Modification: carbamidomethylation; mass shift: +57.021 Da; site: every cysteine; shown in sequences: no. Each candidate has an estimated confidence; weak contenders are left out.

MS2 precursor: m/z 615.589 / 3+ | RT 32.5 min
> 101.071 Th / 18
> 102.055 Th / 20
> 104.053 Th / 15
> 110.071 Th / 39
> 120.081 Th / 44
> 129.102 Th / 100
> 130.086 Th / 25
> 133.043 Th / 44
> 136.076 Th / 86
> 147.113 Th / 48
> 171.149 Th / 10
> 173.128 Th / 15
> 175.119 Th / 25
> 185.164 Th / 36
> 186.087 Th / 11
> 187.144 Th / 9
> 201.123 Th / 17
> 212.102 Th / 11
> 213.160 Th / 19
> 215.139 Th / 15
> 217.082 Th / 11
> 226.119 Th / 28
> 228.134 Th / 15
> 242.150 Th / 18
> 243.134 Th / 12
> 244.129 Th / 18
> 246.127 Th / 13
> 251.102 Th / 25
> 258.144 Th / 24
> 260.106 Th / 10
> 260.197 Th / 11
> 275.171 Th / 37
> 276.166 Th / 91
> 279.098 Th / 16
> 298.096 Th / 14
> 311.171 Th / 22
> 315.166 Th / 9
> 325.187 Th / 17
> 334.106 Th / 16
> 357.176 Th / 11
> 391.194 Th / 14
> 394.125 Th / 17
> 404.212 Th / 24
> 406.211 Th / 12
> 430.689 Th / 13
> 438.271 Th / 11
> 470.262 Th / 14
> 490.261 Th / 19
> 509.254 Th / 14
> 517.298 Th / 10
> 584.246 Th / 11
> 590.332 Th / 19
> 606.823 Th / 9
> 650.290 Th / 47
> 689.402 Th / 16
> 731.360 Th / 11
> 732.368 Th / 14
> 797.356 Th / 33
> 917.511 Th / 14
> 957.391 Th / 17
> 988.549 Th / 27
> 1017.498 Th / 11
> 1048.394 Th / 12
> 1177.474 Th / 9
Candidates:
  IQCHEGYCFCVDTR: almost certain, 99%
Modified residues: only the fixed ones | Chemical formula: C76H113N23O25S3 | Matched intensity: 38% | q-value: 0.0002 | Order not fixed by the main ion series: I1-Q2, C3-E5, G6-Y7
Labelled peaks:
- y_2, 276.166
- imm(Y), 136.076
- y_5, 650.290
- imm(C(cam)), 133.043
- imm(F), 120.081
- imm(H), 110.071
- y_6, 797.356
- y_1, 175.119
- imm(E), 102.055
- y_4, 490.261
- b_2, 242.150
- imm(Q), 101.071
- y_7, 957.391
- y_3, 391.194
- b_8, 1048.394
- y_9, 1177.474

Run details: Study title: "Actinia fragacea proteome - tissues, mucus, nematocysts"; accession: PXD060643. This one is from Actinia fragacea. The sample: extract: SDT buffer protein extract, trypsin digest. For digestion, trypsin was used. Acquired on Q Exactive HF.